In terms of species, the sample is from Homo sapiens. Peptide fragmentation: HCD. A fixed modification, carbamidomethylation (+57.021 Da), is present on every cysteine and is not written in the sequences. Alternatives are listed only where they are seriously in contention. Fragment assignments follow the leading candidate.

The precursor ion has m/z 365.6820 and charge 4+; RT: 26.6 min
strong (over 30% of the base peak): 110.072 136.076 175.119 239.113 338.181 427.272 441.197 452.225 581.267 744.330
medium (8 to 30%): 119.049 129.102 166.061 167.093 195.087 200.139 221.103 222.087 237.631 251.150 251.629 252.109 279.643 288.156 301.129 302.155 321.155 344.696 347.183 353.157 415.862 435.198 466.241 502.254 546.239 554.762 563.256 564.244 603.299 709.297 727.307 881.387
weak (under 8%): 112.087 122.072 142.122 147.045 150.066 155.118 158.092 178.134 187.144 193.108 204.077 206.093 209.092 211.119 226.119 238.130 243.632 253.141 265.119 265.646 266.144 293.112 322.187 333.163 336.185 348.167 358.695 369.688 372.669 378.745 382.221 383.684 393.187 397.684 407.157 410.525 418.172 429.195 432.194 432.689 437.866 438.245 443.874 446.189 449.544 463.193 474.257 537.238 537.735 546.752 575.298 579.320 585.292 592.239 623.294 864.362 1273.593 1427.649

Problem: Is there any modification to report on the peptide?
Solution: No modification to report.

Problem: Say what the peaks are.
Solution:
ion	m/z
imm. H	110.072
imm. R-NH3	112.087
imm. Y	136.076
y1-NH3	158.092
y1	175.119
a2	187.144
int. TH-CO	211.119
int. TH-H2O	221.103
int. TH	239.113
int. IH	251.150
int. HN	252.109
int. YE-CO	265.119
int. YE	293.112
int. HY	301.129
y2-NH3	321.155
y2	338.181
int. THN	353.157
b6²⁺	358.695
y5²⁺	372.669
int. YEN	407.157
y9³⁺	415.862
y6-H2O²⁺	432.194
y6-NH3²⁺	432.689
y3-NH3	435.198
a4	438.245
y6²⁺	441.197
y10³⁺	449.544
y3	452.225
b4	466.241
int. HNIH	502.254
y8²⁺	554.762
y4-H2O	563.256
y4-NH3	564.244
b5	579.320
y4	581.267
y9²⁺	623.294
y5-NH3	727.307
y5	744.330
y6-NH3	864.362
y6	881.387

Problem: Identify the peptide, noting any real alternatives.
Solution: ITHNIHYENYR (99%)

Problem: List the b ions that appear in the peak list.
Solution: b4, b5 and b6.

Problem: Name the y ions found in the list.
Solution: y1, y2, y3, y4, y5, y6, y8, y9 and y10.